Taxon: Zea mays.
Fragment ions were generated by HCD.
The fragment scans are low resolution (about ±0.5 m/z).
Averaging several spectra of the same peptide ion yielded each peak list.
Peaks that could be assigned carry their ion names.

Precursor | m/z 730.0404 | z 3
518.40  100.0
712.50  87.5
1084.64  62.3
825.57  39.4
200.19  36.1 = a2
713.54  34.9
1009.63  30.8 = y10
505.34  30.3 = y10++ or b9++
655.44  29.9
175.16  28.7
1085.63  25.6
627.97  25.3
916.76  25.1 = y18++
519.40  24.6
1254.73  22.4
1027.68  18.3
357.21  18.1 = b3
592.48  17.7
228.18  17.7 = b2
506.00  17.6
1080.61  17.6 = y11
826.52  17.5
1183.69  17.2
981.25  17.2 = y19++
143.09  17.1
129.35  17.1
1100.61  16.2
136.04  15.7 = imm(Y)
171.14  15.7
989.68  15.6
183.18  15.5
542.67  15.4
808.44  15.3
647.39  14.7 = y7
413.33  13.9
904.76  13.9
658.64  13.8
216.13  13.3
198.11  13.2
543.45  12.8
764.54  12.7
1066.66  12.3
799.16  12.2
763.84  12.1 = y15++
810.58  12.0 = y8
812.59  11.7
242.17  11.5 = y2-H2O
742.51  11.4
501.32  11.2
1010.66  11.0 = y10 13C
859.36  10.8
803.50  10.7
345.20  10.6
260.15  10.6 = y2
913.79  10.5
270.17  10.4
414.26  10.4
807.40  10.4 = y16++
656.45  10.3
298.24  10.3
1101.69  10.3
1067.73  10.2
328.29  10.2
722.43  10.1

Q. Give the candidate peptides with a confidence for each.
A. NLESMSPLHVAAQYGSTAAIK (99%)

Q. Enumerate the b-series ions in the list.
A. b2 and b3.

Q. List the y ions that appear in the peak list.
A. y2, y7, y8, y10, y11, y15, y16, y18 and y19.

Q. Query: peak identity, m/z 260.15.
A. m/z 260.15 is due to y2, that is, the last 2 residues (IK), charge 1+.